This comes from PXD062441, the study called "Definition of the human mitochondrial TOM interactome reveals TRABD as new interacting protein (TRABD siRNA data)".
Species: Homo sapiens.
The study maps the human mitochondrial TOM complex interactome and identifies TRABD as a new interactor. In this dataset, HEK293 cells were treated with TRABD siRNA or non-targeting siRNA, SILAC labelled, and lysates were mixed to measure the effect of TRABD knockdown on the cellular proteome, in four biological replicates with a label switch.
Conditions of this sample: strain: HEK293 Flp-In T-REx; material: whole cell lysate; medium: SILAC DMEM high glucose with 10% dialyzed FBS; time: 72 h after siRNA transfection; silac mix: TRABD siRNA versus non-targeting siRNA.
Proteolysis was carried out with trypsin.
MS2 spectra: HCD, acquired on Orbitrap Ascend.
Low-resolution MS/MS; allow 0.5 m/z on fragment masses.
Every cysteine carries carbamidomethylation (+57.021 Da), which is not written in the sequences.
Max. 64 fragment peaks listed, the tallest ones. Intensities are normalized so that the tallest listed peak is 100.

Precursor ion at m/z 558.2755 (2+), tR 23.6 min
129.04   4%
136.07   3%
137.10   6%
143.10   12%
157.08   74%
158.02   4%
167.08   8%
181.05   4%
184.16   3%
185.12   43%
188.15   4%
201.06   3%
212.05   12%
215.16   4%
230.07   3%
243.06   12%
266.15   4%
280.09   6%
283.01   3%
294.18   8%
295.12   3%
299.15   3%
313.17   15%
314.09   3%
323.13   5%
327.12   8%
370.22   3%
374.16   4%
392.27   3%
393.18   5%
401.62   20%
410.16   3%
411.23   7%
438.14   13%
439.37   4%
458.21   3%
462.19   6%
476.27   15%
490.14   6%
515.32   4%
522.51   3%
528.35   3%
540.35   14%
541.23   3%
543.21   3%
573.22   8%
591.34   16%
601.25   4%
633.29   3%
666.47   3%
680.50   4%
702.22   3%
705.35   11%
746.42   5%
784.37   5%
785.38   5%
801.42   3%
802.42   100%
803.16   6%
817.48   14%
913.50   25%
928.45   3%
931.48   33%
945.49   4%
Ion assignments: 136.07 immonium Y | 137.10 y1-H2O | 157.08 a2 | 167.08 b2-H2O | 185.12 b2 | 212.05 y2 | 313.17 y3 | 393.18 b4-H2O | 401.62 y7^2 | 411.23 b4 | 458.21 y4-H2O | 476.27 y4 | 573.22 y5-H2O | 591.34 y5 | 705.35 y6 | 784.37 y7-H2O | 802.42 y7 | 913.50 y8-H2O | 931.48 y8
Peptide call: AIEPNDYTGK[Label:13C(6)15N(2)]
Assignment confidence: 0.99
Alternative assignments: n/a
Modifications: a heavy SILAC label on K10
Calculated mass: 1114.5386 Da
Error: -1.9 ppm
Matched intensity: 65%
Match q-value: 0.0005
Taxon: Homo sapiens
Measured neutral mass: 1114.536 Da